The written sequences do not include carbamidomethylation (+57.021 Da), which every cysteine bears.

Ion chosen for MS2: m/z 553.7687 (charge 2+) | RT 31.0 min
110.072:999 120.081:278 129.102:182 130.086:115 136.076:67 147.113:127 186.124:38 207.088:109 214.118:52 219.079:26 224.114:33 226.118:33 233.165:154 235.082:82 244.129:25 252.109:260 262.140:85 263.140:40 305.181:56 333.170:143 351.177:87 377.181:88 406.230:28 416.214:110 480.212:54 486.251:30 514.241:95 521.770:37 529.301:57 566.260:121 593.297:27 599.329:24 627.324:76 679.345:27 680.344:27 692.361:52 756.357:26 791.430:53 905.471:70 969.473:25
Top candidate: HNVYIM(ox)ADK
Probability: 99%
Other candidates: n/a
Modifications: oxidation on M6
Theoretical neutral mass: 1105.5226 Da
Precursor error: +0.2 ppm
Backbone bonds with an ion: 7 of 8
Taxon: Aequorea victoria
Ion assignments: 147.113 = y1; 262.140 = y2; 480.212 = y4; 593.297 = y5; 756.357 = y6; 969.473 = y8; 252.109 = b2; 351.177 = b3; 514.241 = b4; 627.324 = b5; 129.102 = y1-H2O; 130.086 = y1-NH3; 244.129 = y2-H2O; 416.214 = y4-CH4SO; 529.301 = y5-CH4SO; 692.361 = y6-CH4SO; 791.430 = y7-CH4SO; 905.471 = y8-CH4SO; 235.082 = b2-NH3; 333.170 = b3-H2O; 224.114 = a2; 599.329 = a5; 521.770 = prec-CH4SO++; 186.124 = internal NV-CO; 214.118 = internal NV; 219.079 = internal M(ox)A; 263.140 = internal VY; 377.181 = internal NVY; 110.072 = Imm-H; 136.076 = Imm-Y

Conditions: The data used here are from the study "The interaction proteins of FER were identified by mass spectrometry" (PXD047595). Sampled organism(s): Arabidopsis thaliana. Recorded for this sample: genotype: FER-GFP transgenic; treatment: FER-GFP pull-down. Protease for the digest: trypsin. The fragmentation method was HCD, and the measurements were made on Q Exactive Plus.